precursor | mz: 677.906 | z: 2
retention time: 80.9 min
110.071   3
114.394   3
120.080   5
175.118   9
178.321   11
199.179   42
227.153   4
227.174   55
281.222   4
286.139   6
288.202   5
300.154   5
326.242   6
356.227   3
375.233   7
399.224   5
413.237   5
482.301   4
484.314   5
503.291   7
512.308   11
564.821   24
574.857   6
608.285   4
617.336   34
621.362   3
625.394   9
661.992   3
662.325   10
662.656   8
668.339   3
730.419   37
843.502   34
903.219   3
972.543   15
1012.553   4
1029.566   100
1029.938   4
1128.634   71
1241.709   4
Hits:
* LLVGELLNQSLR 0.99
Theoretical neutral mass: 1353.7980 Da | Bond coverage: 11 of 11 | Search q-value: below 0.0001 | Peptide ends: one end was not made by the enzyme | Residues whose order the peaks leave open: none
Identified fragments:
175.118,y1
199.179,a2
227.174,b2
286.139,int VGE
288.202,y2
300.154,int GEL
326.242,b3
375.233,y3
399.224,int LVGE
413.237,int GELL
484.314,a5
503.291,y4
512.308,b5
564.821,y10 2+
617.336,y5
621.362,y11 2+
625.394,b6
730.419,y6
843.502,y7
972.543,y8
1029.566,y9
1128.634,y10
1241.709,y11

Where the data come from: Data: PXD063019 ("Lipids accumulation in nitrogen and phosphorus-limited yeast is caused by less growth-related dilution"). The study covers Yarrowia lipolytica and Rhodotorula toruloides. The sample: strain: IFO0880; material: cells; method: label-free data-dependent acquisition, Orbitrap Fusion Lumos. The digestion used trypsin. The fragments were produced by HCD.